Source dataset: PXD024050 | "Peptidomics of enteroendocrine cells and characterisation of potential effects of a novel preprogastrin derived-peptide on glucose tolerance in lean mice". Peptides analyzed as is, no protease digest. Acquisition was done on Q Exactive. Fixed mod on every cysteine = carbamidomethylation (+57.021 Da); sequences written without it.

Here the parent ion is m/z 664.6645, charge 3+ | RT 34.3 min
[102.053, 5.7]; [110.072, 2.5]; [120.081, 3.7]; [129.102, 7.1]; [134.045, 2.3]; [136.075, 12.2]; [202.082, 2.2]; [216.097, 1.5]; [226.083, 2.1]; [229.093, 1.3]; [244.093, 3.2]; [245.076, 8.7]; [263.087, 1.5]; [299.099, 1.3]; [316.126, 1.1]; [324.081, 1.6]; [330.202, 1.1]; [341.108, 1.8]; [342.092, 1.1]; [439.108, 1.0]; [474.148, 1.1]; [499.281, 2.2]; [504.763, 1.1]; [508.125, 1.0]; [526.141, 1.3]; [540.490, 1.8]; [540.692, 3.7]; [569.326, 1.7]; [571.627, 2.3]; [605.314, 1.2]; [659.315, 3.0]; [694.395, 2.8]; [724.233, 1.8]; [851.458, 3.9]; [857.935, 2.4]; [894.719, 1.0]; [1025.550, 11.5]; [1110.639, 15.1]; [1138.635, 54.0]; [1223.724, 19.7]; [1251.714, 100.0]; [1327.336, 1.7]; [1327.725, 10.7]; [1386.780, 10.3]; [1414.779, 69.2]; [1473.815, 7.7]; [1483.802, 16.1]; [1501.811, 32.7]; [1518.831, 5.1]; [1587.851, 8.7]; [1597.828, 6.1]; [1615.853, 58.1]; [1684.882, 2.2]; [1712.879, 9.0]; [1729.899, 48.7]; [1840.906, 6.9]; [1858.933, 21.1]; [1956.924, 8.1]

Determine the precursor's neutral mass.
1990.972 Da; that is (m/z − 1.00728) times 3.

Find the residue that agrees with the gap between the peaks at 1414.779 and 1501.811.
Gap 87.032: serine (S), residue mass 87.032.

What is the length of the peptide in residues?
17 residues in total.

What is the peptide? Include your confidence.
IRTSRPENAIIYSNNED 99%

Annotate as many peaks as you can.
102.053 Imm-E; 134.045 y1; 136.075 Imm-Y; 202.082 internal SN; 216.097 internal EN-CO; 226.083 internal EN-H2O; 229.093 internal NN; 244.093 internal EN; 245.076 y2-H2O; 263.087 y2; 316.126 internal SNN; 474.148 y4-NH3; 504.763 b9-NH3++; 694.395 b6-NH3; 1025.550 b9; 1110.639 a10; 1138.635 b10; 1223.724 a11; 1251.714 b11; 1386.780 a12; 1414.779 b12; 1473.815 a13; 1483.802 b13-H2O; 1501.811 b13; 1587.851 a14; 1615.853 b14; 1712.879 b15-NH3; 1729.899 b15; 1858.933 b16

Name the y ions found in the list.
y1 and y2.